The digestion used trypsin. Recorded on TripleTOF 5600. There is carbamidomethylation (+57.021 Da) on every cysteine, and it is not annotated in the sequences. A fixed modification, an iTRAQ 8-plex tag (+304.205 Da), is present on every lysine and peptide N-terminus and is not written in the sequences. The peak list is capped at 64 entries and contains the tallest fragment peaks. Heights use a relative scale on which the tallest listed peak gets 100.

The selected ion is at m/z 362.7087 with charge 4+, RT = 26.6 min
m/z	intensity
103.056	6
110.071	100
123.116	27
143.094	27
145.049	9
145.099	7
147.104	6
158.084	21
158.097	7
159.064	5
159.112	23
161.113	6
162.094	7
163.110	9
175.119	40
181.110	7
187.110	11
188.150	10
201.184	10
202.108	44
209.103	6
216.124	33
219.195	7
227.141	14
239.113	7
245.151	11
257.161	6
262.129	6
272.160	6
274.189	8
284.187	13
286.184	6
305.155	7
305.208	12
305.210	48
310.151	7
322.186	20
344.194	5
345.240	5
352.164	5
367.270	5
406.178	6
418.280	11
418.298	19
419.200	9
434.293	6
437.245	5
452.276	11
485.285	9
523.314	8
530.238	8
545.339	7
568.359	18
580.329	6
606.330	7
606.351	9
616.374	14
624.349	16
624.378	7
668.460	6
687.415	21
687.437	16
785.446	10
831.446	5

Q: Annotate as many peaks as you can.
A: 175.119 is y1, 274.189 is y2, 181.110 is y3(2+), 545.339 is y5, 616.374 is y6, 687.415 is y7, 452.276 is b1, 523.314 is b2, 624.378 is b3, 257.161 is y2-17, 344.194 is y3-17, 606.351 is b3-18, 272.160 is internal ALS, 310.151 is internal ATH, 110.071 is Imm-H, 305.210 is intact tag

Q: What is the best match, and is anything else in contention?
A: FATHAAALSVR (fairly high)

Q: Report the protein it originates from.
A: RRM domain-containing protein (SFPQ, A0ABI7ZG06), residues 360 to 370.